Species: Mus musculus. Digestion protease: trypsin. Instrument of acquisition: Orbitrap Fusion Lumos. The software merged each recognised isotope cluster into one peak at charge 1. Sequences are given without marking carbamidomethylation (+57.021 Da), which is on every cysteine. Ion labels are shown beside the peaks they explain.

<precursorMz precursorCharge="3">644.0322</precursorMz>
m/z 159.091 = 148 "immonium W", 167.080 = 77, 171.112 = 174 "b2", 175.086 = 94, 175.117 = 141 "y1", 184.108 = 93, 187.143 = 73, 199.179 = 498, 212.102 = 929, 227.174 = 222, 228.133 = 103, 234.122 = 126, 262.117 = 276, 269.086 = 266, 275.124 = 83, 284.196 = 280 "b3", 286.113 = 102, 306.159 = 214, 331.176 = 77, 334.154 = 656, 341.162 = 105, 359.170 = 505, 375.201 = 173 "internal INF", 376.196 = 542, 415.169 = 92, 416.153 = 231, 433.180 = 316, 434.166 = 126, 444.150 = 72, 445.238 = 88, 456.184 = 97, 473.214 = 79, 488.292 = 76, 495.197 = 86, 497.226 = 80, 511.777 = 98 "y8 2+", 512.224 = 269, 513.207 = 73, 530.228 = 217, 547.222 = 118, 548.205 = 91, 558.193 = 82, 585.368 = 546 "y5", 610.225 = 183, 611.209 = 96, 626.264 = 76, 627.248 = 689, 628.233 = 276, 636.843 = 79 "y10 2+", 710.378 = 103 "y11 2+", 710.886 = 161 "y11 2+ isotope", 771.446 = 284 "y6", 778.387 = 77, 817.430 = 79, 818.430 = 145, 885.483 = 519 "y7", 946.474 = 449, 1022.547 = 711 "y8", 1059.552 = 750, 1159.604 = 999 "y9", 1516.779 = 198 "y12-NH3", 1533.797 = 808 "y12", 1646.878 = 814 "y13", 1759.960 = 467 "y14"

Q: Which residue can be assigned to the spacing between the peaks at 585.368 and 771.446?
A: Gap 186.078: tryptophan (W), residue mass 186.079.

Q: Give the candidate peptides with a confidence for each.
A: GLLINFIHHNWPSLLR [99%]

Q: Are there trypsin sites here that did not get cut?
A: None present.

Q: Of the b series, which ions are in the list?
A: b2 and b3.

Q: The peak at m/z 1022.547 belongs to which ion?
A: The ion at m/z 1022.547 is y8, corresponding to the last 8 residues (HNWPSLLR), charge 1+.

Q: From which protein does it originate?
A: DNA topoisomerase 2-alpha (Top2a, Q01320), residues 550 to 565.